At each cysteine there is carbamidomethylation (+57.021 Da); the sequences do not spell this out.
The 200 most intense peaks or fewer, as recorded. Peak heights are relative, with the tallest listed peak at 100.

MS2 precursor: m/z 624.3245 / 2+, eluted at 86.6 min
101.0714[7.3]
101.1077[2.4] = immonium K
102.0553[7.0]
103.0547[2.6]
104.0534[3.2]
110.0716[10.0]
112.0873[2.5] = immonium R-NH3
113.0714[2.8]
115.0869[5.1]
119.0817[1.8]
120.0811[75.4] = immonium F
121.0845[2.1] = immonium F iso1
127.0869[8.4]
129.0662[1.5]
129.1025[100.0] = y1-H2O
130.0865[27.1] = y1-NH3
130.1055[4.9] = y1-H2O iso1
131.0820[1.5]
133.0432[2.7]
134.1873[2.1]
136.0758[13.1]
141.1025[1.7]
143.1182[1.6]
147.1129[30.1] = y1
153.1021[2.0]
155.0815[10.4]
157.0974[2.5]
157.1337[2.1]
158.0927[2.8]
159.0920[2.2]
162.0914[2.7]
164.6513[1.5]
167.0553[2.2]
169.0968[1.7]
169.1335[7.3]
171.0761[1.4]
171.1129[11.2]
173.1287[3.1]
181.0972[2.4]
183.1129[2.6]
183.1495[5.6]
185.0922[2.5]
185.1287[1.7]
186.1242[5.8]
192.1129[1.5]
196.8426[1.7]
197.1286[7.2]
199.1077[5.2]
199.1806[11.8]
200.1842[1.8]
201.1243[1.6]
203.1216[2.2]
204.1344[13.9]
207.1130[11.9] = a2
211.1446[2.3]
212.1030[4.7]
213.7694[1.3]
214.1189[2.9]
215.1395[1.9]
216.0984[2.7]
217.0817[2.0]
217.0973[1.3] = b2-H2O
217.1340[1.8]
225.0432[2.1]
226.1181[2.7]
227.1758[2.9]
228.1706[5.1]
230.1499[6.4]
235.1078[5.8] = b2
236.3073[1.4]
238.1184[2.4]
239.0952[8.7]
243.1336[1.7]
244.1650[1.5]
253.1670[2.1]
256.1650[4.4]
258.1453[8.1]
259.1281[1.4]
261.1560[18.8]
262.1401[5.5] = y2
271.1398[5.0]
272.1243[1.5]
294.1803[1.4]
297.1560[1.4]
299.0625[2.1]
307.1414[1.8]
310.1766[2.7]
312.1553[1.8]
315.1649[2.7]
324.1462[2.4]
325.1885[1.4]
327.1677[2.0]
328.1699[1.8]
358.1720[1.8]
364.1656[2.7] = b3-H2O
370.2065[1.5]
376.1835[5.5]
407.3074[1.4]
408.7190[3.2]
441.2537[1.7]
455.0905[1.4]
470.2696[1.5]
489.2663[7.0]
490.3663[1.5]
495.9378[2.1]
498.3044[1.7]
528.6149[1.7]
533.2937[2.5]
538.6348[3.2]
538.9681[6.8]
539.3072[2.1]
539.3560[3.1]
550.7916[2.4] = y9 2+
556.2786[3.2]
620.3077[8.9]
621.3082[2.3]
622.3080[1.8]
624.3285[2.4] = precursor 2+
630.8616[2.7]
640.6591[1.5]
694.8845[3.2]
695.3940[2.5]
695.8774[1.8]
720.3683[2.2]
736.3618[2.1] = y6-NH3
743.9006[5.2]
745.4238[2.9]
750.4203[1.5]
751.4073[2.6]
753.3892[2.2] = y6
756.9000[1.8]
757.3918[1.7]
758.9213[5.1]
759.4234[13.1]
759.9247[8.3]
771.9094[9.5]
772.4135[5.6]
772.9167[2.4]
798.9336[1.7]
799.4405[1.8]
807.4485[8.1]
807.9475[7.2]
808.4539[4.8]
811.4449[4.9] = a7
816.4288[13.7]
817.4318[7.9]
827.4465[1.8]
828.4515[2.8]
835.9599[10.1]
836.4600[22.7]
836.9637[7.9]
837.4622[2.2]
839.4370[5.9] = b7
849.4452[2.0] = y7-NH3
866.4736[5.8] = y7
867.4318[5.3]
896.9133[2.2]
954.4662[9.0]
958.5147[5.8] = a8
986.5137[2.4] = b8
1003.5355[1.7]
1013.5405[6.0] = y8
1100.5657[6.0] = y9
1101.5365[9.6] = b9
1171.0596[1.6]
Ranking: {"FSFIRTSFDK": "99%"}
Elemental formula: C59H86N14O16
Calculated monoisotopic mass: 1246.6346 Da
Precursor mass error: -0.1 ppm
Bond coverage: 7 of 9
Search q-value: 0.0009
Taxon: Mus musculus
Residues whose order the peaks leave open: R5-S7

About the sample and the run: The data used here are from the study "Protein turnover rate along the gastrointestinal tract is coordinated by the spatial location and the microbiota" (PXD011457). The sample analysed here came from Mus musculus. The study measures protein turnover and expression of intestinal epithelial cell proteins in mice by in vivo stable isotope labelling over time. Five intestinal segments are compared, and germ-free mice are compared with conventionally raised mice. Conditions of this sample: fraction: SAX fraction pH 11. Cleavage enzyme: trypsin. Note that fragmentation was by HCD.